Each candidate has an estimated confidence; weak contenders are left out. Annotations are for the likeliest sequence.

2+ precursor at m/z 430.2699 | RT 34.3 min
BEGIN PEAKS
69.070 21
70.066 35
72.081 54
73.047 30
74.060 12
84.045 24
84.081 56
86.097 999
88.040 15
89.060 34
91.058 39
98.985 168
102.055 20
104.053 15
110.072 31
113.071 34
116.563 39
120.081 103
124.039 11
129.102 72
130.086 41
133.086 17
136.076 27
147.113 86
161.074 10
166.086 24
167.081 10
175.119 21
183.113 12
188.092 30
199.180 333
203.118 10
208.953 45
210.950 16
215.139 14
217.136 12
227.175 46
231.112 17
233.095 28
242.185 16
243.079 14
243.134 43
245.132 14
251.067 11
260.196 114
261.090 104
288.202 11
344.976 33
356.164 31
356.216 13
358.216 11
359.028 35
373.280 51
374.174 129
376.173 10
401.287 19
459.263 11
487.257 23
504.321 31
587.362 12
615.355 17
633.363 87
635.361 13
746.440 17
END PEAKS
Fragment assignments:
147.113	y1
260.196	y2
373.280	y3
504.321	y4
633.363	y5
746.440	y6
227.175	b2
356.216	b3
487.257	b4
129.102	y1-H2O
130.086	y1-NH3
242.185	y2-H2O
615.355	y5-H2O
199.180	a2
459.263	a4
215.139	int(IE-CO)
217.136	int(ML-CO)
233.095	int(EM-CO)
243.079	int(EM-H2O)
243.134	int(IE)
245.132	int(ML)
261.090	int(EM)
356.164	int(IEM-H2O)
358.216	int(MLL)
374.174	int(IEM)
84.045	E-H2O immonium
84.081	K-NH3 immonium
86.097	L/I immonium
102.055	E immonium
104.053	M immonium
Best hit: LIEMLLK
Posterior probability: 99%
Modifications: none | Calculated monoisotopic mass: 858.5249 Da | Error: +0.4 ppm | Bond coverage: 6 of 6 | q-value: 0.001 | Observed mass: 858.525 Da | Order not fixed by the main ion series: none

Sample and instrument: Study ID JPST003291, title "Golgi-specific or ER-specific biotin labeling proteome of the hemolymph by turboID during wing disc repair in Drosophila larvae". Origin (species): Drosophila melanogaster. Conditions of this sample: material: larval hemolymph; genotype: fat body Mgat2-V5-TurboID (Golgi-targeted); treatment: wing disc ablation. Protease: trypsin. Fragmentation: HCD; instrument: Q Exactive.